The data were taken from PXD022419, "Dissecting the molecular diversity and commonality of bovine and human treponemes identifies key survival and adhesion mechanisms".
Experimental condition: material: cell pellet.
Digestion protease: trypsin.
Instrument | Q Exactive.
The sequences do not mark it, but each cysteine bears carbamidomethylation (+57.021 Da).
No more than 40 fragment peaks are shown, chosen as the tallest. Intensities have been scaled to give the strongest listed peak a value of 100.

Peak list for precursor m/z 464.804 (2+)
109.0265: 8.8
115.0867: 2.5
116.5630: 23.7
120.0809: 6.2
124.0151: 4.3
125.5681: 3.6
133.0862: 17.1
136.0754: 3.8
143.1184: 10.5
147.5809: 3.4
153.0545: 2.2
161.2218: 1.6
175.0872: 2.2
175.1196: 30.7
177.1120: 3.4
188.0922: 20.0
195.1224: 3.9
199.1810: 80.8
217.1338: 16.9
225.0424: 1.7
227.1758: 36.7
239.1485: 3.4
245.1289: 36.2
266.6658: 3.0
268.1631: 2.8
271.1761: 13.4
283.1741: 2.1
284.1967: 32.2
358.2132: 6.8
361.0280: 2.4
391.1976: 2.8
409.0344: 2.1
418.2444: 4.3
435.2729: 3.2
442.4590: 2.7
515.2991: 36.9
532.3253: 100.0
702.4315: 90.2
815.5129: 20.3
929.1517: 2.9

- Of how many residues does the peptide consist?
  It has 8 residues.

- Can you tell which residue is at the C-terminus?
  Arginine, R.

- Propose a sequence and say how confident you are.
  LLGIPFIR [near certain, 99%]

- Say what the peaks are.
  532.3253 (y4) | 702.4315 (y6) | 199.1810 (a2) | 515.2991 (y4-NH3) | 227.1758 (b2) | 245.1289 (int PF) | 284.1967 (b3) | 175.1196 (y1) | 815.5129 (y7) | 217.1338 (int PF-CO) | 271.1761 (y2-NH3) | 358.2132 (int IPF) | 120.0809 (immonium F) | 418.2444 (y3-NH3) | 435.2729 (y3) | 266.6658 (y4 2+)

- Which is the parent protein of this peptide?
  Polysaccharide biosynthesis protein C-terminal domain-containing protein (HMPREF9195_00276, A0AA87NTB0, Treponema medium), residues 406 to 413.